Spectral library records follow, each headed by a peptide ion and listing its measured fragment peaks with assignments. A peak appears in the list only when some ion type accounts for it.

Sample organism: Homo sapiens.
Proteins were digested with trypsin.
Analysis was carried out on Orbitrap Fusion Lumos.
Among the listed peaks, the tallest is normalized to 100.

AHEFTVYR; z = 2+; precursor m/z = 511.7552
110.071;15 <imm. H>
136.075;2 <imm. Y>
158.092;2 <y1-NH3>
175.119;11 <y1>
181.108;20 <a2>
209.103;73 <b2>
239.114;3 <int(HE-CO)>
249.097;2 <int(HE-H2O)>
267.109;7 <int(HE)>
320.135;4 <b3-H2O>
321.156;5 <y2-NH3>
338.146;18 <b3>
338.183;2 <y2>
360.157;2 <int(EFT-H2O)>
378.168;2 <int(EFT)>
420.223;1 <y3-NH3>
437.250;3 <y3>
467.233;2 <y7-H2O++>
476.238;35 <y7++>
485.219;1 <b4>
538.298;12 <y4>
668.343;2 <y5-NH3>
685.366;47 <y5>
796.398;7 <y6-H2O>
814.408;100 <y6>
951.462;2 <y7>
Certainty: firm